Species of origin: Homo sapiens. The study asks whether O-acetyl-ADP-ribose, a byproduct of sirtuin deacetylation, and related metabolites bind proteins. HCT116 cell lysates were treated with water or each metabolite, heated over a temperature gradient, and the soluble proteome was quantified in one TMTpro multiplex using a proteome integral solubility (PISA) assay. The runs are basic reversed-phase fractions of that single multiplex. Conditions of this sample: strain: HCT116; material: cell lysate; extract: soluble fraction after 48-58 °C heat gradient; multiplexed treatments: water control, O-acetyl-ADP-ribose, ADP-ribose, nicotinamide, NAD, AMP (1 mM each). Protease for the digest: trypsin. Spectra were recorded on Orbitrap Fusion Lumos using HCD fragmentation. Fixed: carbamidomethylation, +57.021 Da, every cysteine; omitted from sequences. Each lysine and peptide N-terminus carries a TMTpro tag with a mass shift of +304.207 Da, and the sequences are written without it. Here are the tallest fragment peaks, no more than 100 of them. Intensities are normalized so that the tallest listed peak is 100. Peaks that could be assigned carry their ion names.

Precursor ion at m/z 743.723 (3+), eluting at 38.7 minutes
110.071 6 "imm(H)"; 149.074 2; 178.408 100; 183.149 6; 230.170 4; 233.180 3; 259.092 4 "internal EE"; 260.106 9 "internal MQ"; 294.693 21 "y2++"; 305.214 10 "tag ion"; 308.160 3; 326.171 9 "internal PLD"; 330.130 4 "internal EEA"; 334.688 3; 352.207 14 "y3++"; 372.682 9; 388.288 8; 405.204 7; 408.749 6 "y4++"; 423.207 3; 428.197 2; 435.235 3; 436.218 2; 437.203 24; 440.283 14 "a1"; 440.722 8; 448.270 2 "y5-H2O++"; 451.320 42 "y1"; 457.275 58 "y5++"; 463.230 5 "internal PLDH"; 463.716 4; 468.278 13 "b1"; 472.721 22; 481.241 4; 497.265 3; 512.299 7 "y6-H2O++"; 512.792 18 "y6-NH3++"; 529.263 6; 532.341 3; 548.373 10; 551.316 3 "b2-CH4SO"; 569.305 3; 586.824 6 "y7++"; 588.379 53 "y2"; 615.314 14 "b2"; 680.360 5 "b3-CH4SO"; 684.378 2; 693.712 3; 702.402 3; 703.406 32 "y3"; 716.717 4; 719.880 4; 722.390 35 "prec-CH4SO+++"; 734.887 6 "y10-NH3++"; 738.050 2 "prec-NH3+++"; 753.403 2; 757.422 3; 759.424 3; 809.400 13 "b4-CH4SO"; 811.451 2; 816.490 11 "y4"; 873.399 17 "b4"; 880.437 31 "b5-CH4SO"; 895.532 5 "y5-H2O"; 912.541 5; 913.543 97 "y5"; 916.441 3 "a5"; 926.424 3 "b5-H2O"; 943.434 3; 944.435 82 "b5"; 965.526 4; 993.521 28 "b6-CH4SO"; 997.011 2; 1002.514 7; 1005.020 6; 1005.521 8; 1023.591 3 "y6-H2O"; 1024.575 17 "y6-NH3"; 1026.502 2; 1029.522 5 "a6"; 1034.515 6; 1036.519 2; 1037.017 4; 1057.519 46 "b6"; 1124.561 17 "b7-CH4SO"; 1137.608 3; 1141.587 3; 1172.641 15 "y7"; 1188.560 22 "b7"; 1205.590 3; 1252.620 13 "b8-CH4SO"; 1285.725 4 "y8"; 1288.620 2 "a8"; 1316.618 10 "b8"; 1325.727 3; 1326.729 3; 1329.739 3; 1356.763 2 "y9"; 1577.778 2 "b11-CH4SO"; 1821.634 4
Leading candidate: YM[+15.9949]EEAIMQPLDHK (firm, 99%)
PTMs: oxidation on M2; Monoisotopic mass: 2228.1467 Da; Explained intensity: 71%; Bonds covered: 11 of 12; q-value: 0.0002; From protein: 6-pyruvoyl tetrahydrobiopterin synthase (PTS, Q03393)